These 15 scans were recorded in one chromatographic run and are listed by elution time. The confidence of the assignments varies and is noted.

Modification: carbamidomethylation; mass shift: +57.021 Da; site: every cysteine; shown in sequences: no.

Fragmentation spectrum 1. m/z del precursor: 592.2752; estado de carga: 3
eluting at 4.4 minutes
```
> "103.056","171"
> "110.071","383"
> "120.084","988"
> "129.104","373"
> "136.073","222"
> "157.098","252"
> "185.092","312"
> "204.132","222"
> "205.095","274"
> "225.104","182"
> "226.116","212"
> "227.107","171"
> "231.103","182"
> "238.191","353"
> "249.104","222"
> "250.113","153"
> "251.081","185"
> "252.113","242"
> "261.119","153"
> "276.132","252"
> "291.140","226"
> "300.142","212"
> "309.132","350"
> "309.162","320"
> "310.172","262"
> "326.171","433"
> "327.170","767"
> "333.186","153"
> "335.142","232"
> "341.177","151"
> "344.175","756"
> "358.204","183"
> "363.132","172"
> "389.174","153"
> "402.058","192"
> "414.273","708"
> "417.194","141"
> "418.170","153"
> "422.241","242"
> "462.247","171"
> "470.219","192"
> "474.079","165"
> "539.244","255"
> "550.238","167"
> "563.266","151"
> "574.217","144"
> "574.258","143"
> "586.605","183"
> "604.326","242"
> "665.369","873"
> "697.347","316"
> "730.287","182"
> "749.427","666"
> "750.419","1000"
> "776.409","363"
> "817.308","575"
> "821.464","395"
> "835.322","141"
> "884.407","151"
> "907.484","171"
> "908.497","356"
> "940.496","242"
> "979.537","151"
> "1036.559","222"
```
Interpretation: SPVGES(ph)PTFQGGHPLGK - strong, 90%
Peak assignments:
110.071 imm. H
157.098 a2
185.092 b2
204.132 y2
333.186 y7^2
341.177 b4
414.273 y4
462.247 y9-NH3^2
470.219 b5
539.244 b6-H3PO4
563.266 y16^3
586.605 parent-NH3^3
604.326 y12-H3PO4^2
665.369 y7
697.347 y14-H3PO4^2
776.409 y8-NH3
817.308 b8-H2O
835.322 b8
884.407 b9-H3PO4
940.496 y9

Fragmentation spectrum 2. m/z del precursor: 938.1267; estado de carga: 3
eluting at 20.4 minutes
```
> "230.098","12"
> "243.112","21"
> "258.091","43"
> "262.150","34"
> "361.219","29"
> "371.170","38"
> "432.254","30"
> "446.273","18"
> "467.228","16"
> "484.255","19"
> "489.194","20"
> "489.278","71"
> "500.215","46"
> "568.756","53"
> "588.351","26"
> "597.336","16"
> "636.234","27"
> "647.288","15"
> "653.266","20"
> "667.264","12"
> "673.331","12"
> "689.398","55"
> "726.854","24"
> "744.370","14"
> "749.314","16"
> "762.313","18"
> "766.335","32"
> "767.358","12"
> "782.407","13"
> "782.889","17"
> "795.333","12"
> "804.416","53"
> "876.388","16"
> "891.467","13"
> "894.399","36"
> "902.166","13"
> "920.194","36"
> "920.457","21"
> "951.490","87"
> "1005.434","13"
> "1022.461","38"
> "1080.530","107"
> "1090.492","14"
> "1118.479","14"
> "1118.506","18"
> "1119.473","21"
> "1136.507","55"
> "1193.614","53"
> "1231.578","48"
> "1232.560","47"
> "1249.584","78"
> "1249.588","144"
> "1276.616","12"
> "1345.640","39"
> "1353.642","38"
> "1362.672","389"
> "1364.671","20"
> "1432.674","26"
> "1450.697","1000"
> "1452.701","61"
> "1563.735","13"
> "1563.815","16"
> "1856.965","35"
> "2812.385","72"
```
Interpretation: QVDYM(ox)IQQNLIPCIEFDTVGAVSR - very strong, 99%
Peak assignments:
258.091 int PC
262.150 y2
361.219 y3
371.170 int QQN
432.254 y4
484.255 int LIPC
489.194 b4-NH3
489.278 y5
500.215 int PCIE
588.351 y6
636.234 b5-NH3
647.288 int PCIEF
653.266 b5
689.398 y7
749.314 b6-NH3
762.313 int PCIEFD
766.335 b6
782.407 y14^2
804.416 y8
876.388 b7-H2O
894.399 b7
951.490 y9
1005.434 b8-NH3
1022.461 b8
1080.530 y10
1118.506 b9-H2O
1119.473 b9-NH3
1136.507 b9
1193.614 y11
1231.578 b10-H2O
1232.560 b10-NH3
1249.588 b10
1345.640 b11-NH3
1353.642 y12
1362.672 b11
1432.674 y13-H2O
1450.697 y13

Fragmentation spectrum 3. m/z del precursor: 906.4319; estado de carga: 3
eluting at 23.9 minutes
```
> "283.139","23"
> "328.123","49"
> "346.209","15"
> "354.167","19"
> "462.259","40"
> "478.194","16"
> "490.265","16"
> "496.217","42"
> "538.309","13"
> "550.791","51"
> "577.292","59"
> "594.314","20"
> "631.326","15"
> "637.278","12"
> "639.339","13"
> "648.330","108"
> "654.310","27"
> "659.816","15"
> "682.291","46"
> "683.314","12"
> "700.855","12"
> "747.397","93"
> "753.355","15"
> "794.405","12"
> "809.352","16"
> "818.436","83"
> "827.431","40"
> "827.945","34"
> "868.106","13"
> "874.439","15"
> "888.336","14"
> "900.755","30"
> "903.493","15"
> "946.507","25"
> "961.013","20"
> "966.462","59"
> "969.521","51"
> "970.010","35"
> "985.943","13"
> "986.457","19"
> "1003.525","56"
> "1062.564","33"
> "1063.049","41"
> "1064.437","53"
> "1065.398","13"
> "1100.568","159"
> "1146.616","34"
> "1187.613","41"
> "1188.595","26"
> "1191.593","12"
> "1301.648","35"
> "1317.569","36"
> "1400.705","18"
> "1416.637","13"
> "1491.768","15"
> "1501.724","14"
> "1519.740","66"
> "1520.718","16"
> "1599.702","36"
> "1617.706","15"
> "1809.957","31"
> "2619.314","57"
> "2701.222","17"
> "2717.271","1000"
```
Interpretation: S(ph)GSGGPAWQRPGVVNSPGQAVASGSQAK - weak, 55% or SGS(ph)GGPAWQRPGVVNSPGQAVASGSQAK - weak, 45%
The fragments leave the site open.
Peak assignments (first sequence):
283.139 int PGQ
328.123 b5-H3PO4
346.209 y3
490.265 y5
496.217 b7-H3PO4
550.791 y12^2
577.292 y6
594.314 y13^2
639.339 int PAWQR
648.330 y7
682.291 b8-H3PO4
700.855 y15^2
747.397 y8
809.352 b16^2
818.436 y9
827.431 y18^2
900.755 parent-NH3^3
946.507 y10
961.013 y20-NH3^2
966.462 b10-H3PO4
969.521 y20^2
985.943 b20^2
1003.525 y11
1062.564 y21^2
1064.437 b10
1100.568 y12
1146.616 y23^2
1187.613 y13
1301.648 y14
1317.569 b13
1400.705 y15
1416.637 b14
1519.740 b16-H3PO4
1599.702 b16-H2O
1617.706 b16
1809.957 y19
2717.271 parent

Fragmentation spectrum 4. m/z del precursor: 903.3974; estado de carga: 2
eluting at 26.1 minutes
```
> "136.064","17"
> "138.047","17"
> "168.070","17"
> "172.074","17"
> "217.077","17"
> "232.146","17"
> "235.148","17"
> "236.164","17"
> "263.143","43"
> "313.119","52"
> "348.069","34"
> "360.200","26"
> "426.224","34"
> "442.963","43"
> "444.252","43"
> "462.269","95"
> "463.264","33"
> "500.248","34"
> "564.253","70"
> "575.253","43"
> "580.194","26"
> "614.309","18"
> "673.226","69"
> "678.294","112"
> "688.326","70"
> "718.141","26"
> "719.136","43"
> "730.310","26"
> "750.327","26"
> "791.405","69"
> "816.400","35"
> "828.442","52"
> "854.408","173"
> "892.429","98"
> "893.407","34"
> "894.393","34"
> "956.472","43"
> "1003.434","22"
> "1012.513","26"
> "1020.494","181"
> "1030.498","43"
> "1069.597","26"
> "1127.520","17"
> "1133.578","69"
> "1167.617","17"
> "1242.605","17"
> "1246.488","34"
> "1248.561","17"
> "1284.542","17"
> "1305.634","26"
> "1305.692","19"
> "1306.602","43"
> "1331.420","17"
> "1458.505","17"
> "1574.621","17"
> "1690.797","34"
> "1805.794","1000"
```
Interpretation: VYS(ph)AGDIQTLNGM(ox)QGR - very strong, 99%
Peak assignments:
235.148 a2
263.143 b2
360.200 y3
564.253 y5
575.253 b6-H3PO4
673.226 b6
678.294 y6
688.326 b7-H3PO4
816.400 b8-H3PO4
854.408 parent-H3PO4^2
892.429 y8
894.393 parent-H2O^2
1020.494 y9
1133.578 y10
1305.634 y12
1805.794 parent

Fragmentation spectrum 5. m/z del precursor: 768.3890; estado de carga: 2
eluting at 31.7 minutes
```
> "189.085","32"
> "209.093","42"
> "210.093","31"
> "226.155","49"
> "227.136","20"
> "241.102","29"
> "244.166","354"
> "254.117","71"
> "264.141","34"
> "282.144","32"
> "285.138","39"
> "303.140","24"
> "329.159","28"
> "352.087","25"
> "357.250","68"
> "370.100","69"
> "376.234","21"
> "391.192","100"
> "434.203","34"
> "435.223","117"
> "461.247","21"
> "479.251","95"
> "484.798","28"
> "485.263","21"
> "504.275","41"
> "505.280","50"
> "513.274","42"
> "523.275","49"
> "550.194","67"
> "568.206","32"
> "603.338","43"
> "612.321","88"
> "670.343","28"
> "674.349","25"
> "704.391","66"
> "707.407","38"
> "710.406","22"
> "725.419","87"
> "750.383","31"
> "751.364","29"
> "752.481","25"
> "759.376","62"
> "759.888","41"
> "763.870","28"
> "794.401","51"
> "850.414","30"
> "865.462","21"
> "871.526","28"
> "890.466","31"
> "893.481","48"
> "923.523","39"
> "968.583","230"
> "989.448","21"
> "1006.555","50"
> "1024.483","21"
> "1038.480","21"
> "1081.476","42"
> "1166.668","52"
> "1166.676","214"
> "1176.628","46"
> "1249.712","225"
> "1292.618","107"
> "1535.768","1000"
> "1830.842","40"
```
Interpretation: STT(ph)PTPTGSGLVIPK - strong, 90%
Peak assignments:
189.085 b2
226.155 y2-H2O
227.136 y2-NH3
244.166 y2
352.087 b3-H2O
357.250 y3
370.100 b3
484.798 y10^2
550.194 b5-H2O
568.206 b5
674.349 y13^2
752.481 y8-H2O
759.376 parent-H2O^2
759.888 parent-NH3^2
871.526 y9
968.583 y10
1166.676 y12
1249.712 y13-H3PO4
1292.618 b13
1535.768 parent

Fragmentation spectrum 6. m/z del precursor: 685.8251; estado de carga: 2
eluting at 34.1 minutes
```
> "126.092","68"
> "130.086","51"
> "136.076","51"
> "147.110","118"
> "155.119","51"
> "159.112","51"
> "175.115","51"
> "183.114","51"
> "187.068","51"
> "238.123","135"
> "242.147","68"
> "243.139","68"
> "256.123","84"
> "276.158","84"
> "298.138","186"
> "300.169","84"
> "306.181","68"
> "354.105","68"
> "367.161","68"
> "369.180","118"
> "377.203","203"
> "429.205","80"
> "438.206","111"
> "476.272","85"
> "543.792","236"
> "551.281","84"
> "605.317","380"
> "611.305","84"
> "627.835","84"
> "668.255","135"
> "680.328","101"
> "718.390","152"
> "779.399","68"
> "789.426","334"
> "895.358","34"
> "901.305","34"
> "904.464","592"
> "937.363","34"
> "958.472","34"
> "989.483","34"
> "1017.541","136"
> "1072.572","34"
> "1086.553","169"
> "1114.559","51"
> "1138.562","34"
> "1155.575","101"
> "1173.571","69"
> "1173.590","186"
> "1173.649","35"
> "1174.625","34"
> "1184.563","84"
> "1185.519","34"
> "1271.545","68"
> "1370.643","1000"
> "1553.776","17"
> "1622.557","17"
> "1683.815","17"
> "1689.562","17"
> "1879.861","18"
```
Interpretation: VSS(ph)LDALEVTEK - strong, 95%
Peak assignments:
130.086 y1-NH3
159.112 a2
276.158 y2
354.105 b3
377.203 y3
476.272 y4
543.792 y10-H3PO4^2
605.317 y5
718.390 y6
789.426 y7
904.464 y8
1017.541 y9
1086.553 y10-H3PO4
1173.590 y11-H3PO4
1184.563 y10
1370.643 parent

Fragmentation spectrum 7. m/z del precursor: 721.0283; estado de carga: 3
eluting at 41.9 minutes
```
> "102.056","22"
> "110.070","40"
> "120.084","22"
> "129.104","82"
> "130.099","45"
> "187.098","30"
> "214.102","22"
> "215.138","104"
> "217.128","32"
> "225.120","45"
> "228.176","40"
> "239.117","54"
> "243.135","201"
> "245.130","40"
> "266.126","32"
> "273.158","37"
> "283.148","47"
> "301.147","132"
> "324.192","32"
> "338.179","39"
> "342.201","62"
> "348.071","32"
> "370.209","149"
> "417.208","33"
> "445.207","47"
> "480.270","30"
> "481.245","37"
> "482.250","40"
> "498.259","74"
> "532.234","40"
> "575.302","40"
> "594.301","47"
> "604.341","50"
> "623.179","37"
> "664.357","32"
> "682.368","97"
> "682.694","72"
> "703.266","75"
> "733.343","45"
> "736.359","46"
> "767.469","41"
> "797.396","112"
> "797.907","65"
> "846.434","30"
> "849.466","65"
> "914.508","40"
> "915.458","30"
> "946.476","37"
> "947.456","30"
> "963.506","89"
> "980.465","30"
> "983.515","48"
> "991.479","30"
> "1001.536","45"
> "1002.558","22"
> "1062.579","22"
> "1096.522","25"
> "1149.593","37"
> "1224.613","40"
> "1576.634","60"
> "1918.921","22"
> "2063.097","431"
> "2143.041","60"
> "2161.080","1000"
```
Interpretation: ELVKPFAESVNLTHQPS(ph)GK - very strong, 98%
Peak assignments:
102.056 a1
110.070 imm. H
129.104 y1-H2O
215.138 a2
225.120 b2-H2O
243.135 b2
273.158 y3-H3PO4
324.192 b3-H2O
342.201 b3
370.209 y4-H3PO4
445.207 int PFAE
482.250 y9-H3PO4^2
498.259 y5-H3PO4
575.302 y11-H3PO4^2
664.357 b12^2
797.396 y15-H3PO4^2
849.466 y8-H3PO4
914.508 b8
963.506 y9-H3PO4
983.515 b9-H2O
1001.536 b9
1062.579 y10-H3PO4
1149.593 y11-H3PO4
1918.921 y17
2161.080 parent

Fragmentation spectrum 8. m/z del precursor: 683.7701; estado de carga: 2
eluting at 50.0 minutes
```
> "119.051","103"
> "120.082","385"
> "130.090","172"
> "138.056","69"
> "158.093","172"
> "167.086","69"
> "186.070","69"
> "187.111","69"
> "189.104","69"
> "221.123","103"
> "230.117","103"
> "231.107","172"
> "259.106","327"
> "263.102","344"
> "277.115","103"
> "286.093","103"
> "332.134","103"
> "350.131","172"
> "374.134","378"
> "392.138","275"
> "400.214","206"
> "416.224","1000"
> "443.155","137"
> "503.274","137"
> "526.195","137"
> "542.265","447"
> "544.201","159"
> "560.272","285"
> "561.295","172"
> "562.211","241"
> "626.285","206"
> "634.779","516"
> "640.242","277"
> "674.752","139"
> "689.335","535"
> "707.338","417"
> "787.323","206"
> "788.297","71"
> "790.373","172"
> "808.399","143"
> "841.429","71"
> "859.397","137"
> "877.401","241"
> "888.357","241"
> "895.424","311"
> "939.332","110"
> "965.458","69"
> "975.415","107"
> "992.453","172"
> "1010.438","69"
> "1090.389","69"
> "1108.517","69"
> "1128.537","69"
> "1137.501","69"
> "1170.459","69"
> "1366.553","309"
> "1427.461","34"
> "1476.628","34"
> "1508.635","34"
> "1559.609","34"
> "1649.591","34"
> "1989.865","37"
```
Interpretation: (ac)-SFDSTFGS(ph)PGSR - strong, 90% or (ac)-SFDST(ph)FGSPGSR - very weak, 5%
The fragments leave the site open.
Peak assignments (first sequence):
120.082 imm. F
158.093 y1-NH3
259.106 b2-H2O
263.102 int FD
277.115 b2
350.131 int FDS
374.134 b3-H2O
392.138 b3
416.224 y4
542.265 y6-H3PO4
562.211 b5-H2O
634.779 parent-H3PO4^2
640.242 y6
674.752 parent-H2O^2
689.335 y7-H3PO4
787.323 y7
790.373 y8-H3PO4
877.401 y9-H3PO4
888.357 y8
992.453 y10-H3PO4

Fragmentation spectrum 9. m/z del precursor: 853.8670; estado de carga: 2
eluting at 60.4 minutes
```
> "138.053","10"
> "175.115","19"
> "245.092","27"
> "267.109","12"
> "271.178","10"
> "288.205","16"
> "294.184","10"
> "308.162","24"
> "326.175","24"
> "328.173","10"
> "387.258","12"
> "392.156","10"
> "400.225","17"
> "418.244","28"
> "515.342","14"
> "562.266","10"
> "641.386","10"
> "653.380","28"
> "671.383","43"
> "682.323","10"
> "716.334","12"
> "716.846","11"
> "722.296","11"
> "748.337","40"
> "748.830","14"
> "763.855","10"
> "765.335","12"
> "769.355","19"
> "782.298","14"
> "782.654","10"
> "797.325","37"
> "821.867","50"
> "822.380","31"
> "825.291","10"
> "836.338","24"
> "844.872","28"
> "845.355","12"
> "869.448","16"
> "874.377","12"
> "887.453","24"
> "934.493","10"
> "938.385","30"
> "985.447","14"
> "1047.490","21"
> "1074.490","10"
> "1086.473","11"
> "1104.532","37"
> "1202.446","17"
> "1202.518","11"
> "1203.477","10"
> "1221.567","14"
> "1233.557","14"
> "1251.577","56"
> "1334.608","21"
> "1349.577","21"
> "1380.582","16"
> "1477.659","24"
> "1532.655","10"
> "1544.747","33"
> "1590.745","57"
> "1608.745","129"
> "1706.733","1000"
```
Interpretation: LPM(ox)FGCTDSS(ph)QVLR - strong, 85% or LPM(ox)FGCTDS(ph)SQVLR - very weak, 15%
The fragments leave the site open.
Peak assignments (first sequence):
271.178 y2-NH3
288.205 y2
562.266 b5
671.383 y6-H3PO4
682.323 y5
722.296 b6
748.337 y13-H3PO4^2
769.355 y6
797.325 y13^2
821.867 parent-CH4SO^2
844.872 parent-H2O^2
845.355 parent-NH3^2
874.377 b8-CH4SO
887.453 y8-H3PO4
938.385 b8
985.447 y8
1047.490 y9-H3PO4
1104.532 y10-H3PO4
1251.577 y11-H3PO4
1349.577 y11
1706.733 parent

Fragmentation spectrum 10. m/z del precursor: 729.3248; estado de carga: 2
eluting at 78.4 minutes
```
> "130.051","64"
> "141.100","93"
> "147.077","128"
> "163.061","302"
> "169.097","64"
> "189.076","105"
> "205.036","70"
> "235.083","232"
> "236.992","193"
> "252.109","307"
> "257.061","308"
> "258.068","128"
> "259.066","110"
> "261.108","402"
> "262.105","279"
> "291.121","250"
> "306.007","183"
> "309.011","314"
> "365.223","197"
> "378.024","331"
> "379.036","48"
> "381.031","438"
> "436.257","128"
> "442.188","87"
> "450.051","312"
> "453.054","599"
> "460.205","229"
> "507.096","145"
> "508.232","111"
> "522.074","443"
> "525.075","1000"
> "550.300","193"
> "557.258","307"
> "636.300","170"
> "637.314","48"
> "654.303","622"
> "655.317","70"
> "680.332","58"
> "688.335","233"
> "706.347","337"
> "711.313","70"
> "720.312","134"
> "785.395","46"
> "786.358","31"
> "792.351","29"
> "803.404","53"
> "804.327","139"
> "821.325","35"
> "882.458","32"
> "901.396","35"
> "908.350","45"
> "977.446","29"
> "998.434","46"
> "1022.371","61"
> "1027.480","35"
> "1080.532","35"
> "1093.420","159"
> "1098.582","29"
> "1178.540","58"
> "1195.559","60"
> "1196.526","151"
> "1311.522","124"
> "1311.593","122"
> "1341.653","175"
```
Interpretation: APPVANSS(ph)PPPTDQ - weak, 50% or APPVANS(ph)SPPPTDQ - weak, 40%
The fragments leave the site open.
Peak assignments (first sequence):
130.051 y1-NH3
141.100 a2
147.077 y1
169.097 b2
262.105 y2
365.223 b4
436.257 b5
442.188 y4-H2O
460.205 y4
550.300 b6
557.258 y5
636.300 y6-H2O
654.303 y6
680.332 parent-H3PO4^2
706.347 b8-H3PO4
720.312 parent-H2O^2
803.404 b9-H3PO4
804.327 b8
901.396 b9
908.350 y8
998.434 b10
1022.371 y9
1093.420 y10
1178.540 b12-H2O
1196.526 b12

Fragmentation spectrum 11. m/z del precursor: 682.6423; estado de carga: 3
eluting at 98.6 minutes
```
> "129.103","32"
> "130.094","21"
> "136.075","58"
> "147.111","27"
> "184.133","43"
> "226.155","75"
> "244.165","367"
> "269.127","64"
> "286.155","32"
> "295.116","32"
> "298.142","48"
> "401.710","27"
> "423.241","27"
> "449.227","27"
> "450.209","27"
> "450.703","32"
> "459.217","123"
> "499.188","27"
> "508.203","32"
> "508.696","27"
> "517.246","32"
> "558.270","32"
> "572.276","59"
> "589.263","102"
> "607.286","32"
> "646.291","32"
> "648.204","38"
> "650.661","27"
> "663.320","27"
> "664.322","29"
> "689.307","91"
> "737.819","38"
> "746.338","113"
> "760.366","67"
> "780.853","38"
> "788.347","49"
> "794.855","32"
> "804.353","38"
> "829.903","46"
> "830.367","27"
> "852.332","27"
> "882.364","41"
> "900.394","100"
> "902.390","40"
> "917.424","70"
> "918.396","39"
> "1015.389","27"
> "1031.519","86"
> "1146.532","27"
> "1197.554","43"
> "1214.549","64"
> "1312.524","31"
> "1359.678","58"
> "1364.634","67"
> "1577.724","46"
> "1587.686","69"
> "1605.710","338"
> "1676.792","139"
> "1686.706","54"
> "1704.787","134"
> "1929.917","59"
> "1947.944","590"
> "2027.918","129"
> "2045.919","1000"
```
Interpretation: ERYAS(ph)GRDPEAYNNVPK - very strong, 99%
Peak assignments:
129.103 y1-H2O
136.075 imm. Y
147.111 y1
226.155 y2-H2O
244.165 y2
269.127 b2-NH3
286.155 b2
459.217 b8-H3PO4^2
499.188 b8-H2O^2
508.203 b8^2
589.263 b5-H3PO4
646.291 b6-H3PO4
689.307 b12-H3PO4^2
746.338 b13-H3PO4^2
852.332 b14^2
882.364 b7-H2O
917.424 b8-H3PO4
1015.389 b8
1031.519 y9
1146.532 y10
1214.549 b11-H3PO4
1312.524 b11
1359.678 y12
1605.710 b14-H3PO4
1704.787 b15-H3PO4

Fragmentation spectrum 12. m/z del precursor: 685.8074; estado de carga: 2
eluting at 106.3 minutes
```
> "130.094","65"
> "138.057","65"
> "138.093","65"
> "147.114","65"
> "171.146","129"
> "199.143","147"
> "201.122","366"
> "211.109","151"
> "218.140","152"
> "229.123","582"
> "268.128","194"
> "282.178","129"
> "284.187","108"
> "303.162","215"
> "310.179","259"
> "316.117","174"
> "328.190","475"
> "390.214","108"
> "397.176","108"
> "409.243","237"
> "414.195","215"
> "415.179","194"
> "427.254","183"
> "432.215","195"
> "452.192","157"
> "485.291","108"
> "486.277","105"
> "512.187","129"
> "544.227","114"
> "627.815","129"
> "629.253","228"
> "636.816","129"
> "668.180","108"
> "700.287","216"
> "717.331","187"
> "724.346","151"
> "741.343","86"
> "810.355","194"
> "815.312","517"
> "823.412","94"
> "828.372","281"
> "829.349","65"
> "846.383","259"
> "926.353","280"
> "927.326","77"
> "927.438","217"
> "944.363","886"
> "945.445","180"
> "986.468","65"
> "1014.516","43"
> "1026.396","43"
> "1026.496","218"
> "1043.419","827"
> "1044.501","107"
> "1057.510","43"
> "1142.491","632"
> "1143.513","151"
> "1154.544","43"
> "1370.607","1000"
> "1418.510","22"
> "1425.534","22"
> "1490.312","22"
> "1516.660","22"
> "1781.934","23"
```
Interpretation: EVVVEDAVESS(ph)K - moderate, 65% or EVVVEDAVES(ph)SK - very weak, 30%
The fragments leave the site open.
Peak assignments (first sequence):
147.114 y1
199.143 int VV
201.122 a2
211.109 b2-H2O
303.162 y3-H3PO4
310.179 b3-H2O
328.190 b3
409.243 b4-H2O
415.179 int VEDA
427.254 b4
432.215 y4-H3PO4
629.253 y5
636.816 parent-H3PO4^2
700.287 y6
717.331 y7-H3PO4
724.346 b7-H2O
815.312 y7
823.412 b8-H2O
846.383 y8-H3PO4
926.353 y8-H2O
927.326 y8-NH3
944.363 y8
945.445 y9-H3PO4
1026.396 y9-NH3
1043.419 y9
1044.501 y10-H3PO4
1057.510 b10
1142.491 y10
1370.607 parent

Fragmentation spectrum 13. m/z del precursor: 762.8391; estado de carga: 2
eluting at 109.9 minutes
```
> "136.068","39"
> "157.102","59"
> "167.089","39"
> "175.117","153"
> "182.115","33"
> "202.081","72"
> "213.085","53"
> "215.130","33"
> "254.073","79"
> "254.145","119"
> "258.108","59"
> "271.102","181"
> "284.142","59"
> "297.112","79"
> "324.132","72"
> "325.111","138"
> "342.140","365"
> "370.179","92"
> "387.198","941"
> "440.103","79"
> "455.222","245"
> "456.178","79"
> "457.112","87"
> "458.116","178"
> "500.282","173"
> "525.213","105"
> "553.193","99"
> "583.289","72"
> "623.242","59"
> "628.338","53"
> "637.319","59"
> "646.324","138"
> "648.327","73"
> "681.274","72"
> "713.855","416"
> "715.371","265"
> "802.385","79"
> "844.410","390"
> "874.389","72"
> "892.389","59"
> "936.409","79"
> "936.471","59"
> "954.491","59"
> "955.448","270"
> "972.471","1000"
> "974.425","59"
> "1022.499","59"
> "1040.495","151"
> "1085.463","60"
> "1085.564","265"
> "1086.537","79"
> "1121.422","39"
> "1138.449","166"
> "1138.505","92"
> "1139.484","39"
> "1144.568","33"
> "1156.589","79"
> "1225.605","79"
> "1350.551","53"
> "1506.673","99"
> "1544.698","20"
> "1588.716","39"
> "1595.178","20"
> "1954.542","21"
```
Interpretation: SNS(ph)AIQESQIPDR - very strong, 98%
Peak assignments:
175.117 y1
202.081 b2
213.085 int PD
258.108 int QE
271.102 b3-H3PO4
342.140 b4-H3PO4
387.198 y3
455.222 b5-H3PO4
500.282 y4
553.193 b5
583.289 b6-H3PO4
628.338 y5
713.855 parent-H3PO4^2
715.371 y6
844.410 y7
955.448 y8-NH3
972.471 y8
1040.495 b10-H3PO4
1085.564 y9
1156.589 y10
1225.605 y11-H3PO4
1350.551 b12

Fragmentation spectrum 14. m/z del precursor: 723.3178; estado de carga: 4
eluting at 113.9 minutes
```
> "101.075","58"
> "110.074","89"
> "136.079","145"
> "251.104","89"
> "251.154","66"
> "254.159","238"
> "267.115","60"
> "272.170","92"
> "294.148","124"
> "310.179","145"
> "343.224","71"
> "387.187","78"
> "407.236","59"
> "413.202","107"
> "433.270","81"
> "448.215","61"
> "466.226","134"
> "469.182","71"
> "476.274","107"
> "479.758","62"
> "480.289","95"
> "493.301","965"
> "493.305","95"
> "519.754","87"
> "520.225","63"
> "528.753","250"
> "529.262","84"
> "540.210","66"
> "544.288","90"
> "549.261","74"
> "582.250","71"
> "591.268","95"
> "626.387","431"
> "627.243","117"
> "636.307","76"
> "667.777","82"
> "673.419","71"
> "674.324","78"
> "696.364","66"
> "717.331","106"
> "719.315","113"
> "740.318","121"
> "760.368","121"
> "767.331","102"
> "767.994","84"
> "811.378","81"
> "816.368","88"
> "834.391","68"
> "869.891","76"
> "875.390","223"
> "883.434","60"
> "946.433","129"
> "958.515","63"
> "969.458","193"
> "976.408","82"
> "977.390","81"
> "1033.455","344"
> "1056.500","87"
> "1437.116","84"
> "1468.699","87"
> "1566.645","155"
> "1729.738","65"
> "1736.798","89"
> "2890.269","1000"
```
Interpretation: RPRT(ph)PPSTT(ph)PTVDYQSADSEHLM(ox)K - weak, 50% or RPRT(ph)PPS(ph)TTPTVDYQSADSEHLM(ox)K - very weak, 25% or RPRT(ph)PPST(ph)TPTVDYQSADSEHLM(ox)K - very weak, 15%
The fragments leave the site open.
Peak assignments (first sequence):
110.074 imm. H
254.159 b2
294.148 y2
407.236 y3
413.202 int PTVD
480.289 y4-CH4SO
493.301 b4-H3PO4
528.753 b9-H3PO4^2
544.288 y4
591.268 b4
667.777 b11-H2O^2
696.364 y6-CH4SO
717.331 b12-H2O^2
760.368 y6
767.331 y20^3
811.378 y14-H2O^2
816.368 b14-H3PO4^2
875.390 y7
946.433 y8
969.458 y9-CH4SO
1033.455 y9
1056.500 b9-H3PO4
1468.699 b13-H3PO4
1566.645 b13
1729.738 b14
1736.798 y15

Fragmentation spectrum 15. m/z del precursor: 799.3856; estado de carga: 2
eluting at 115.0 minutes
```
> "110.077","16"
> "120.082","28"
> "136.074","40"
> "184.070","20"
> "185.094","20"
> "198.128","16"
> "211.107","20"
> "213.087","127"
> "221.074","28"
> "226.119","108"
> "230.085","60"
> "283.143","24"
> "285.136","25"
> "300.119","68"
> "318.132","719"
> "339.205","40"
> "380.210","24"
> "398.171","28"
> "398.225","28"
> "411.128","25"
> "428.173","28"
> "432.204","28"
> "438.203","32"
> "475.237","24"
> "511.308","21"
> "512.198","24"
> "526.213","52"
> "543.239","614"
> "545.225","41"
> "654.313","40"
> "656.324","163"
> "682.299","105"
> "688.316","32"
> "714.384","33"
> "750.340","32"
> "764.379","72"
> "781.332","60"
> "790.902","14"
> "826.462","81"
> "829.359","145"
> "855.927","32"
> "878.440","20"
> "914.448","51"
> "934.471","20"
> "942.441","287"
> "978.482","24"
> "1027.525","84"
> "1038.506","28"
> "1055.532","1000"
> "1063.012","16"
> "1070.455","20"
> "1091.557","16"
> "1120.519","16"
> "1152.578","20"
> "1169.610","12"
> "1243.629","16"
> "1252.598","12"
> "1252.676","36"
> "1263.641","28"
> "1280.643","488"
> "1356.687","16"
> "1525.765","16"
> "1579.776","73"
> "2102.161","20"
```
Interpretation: DNPAFHFLLPQPDS - strong, 95%
Peak assignments:
120.082 imm. F
185.094 int PD-CO
213.087 int PD
221.074 y2
226.119 int PQ
285.136 int FH
300.119 y3-H2O
318.132 y3
398.171 b4
428.173 y4-H2O
432.204 int FHF
526.213 y5-NH3
543.239 y5
545.225 b5
656.324 y6
682.299 b6
829.359 b7
914.448 a8
942.441 b8
1038.506 b9-NH3
1055.532 b9
1152.578 b10
1280.643 b11

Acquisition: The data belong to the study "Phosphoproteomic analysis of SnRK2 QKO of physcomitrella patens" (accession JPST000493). Conditions of this sample: organism: Physcomitrella patens. Proteins were proteolysed with trypsin. Instrument for these spectra: TripleTOF 5600.